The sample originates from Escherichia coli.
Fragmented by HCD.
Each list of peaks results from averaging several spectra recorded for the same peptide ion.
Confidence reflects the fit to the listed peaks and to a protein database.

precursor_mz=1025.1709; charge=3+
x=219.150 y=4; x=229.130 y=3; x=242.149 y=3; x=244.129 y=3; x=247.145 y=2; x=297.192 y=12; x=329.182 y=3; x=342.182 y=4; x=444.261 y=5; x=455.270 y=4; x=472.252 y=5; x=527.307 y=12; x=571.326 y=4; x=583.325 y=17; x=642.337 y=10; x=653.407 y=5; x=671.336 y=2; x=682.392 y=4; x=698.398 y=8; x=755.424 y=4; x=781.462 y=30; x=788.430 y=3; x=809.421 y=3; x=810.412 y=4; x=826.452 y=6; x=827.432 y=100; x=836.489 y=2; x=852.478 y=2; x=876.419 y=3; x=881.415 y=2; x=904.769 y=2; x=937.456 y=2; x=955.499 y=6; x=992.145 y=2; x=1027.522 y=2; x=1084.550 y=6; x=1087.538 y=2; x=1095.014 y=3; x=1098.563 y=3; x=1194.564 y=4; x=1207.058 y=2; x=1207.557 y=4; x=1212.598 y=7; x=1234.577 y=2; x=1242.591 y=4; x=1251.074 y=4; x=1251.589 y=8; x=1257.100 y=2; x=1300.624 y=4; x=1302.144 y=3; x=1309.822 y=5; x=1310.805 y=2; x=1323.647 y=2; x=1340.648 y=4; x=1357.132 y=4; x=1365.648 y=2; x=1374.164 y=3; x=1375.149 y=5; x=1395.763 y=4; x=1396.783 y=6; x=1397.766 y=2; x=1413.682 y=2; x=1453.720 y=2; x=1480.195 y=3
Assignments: y_4 (527.307); y_5 +D (642.337); y_6 +I (755.424); y_7 +A (826.452); y_8 +E (955.499); y_9 +E (1084.550); y_10 +Q (1212.598); y_11 +Q (1340.648); y_12 +L (1453.720); y_24^2 (1323.647); y_7-NH3 (809.421); y_8-H2O (937.456); y_10-H2O (1194.564)
Best candidate: CLNPGGIFVAQNGVCFLQQEEAIDSHRK
Assignment confidence: 0.90
Formula: C133H209N39O41S2 | Theoretical neutral mass: 3072.4910 Da | Backbone bonds with an ion: 10 of 27 | Residues the ladder does not order: C1-P4, G5-F16, S25-K28